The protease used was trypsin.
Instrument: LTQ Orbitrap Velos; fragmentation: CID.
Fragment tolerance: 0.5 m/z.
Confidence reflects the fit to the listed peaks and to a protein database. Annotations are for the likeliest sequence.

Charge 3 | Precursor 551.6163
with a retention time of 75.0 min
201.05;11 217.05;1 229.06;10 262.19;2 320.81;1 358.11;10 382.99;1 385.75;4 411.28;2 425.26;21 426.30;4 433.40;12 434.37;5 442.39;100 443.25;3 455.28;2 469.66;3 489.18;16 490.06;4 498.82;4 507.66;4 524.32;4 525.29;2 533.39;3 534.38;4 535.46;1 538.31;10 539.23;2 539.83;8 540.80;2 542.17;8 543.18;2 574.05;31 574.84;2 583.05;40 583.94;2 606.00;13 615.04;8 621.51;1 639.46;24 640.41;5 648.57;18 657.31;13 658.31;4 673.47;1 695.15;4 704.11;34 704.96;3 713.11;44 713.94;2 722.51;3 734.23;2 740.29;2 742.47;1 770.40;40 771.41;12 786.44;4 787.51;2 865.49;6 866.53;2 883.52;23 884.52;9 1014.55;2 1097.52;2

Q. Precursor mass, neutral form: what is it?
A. Neutral mass: 1651.827 Da; formula: (m/z − 1.00728) × 3.

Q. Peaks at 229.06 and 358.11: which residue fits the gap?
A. Between the peaks lies a gap of 129.05, matching glutamate (E), for which the residue mass is 129.04.

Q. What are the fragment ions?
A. 262.19 [y_2] | 425.26 [y_3] | 538.31 [y_4] | 786.44 [y_6] | 883.52 [y_7] | 442.39 [y_7++] | 534.38 [y_9++] | 583.05 [y_10++] | 648.57 [y_11++] | 713.11 [y_12++] | 229.06 [b_2] | 358.11 [b_3] | 489.18 [b_4] | 657.31 [b_6] | 770.40 [b_7] | 385.75 [b_7++] | 1014.55 [b_9] | 615.04 [b_11++] | 865.49 [y_7-H2O] | 433.40 [y_7-H2O++] | 574.05 [y_10-H2O++] | 704.11 [y_12-H2O++] | 1097.52 [b_10-H2O] | 606.00 [b_11-H2O++] | 201.05 [a_2] | 639.46 [y_5 or y_11-H2O++] | 426.30 [y_3 13C] | 490.06 [b_4 13C] | 539.23 [y_4 13C] | 658.31 [b_6 13C] | 771.41 [b_7 13C] | 787.51 [y_6 13C] | 866.53 [y_7-H2O 13C] | 884.52 [y_7 13C]

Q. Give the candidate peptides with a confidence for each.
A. DIEMPALPFTIYSR
Confidence: 0.99

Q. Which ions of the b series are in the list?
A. b2, b3, b4, b6, b7, b9 and b11.

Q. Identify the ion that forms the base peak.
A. The ion at m/z 442.39 is y_7++, corresponding to the last 7 residues (PFTIYSR), charge 2+.

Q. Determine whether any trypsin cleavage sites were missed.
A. No site was missed.

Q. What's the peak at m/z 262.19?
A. The annotation at m/z 262.19 is y_2, which stands for the last 2 residues (SR), charge 1+.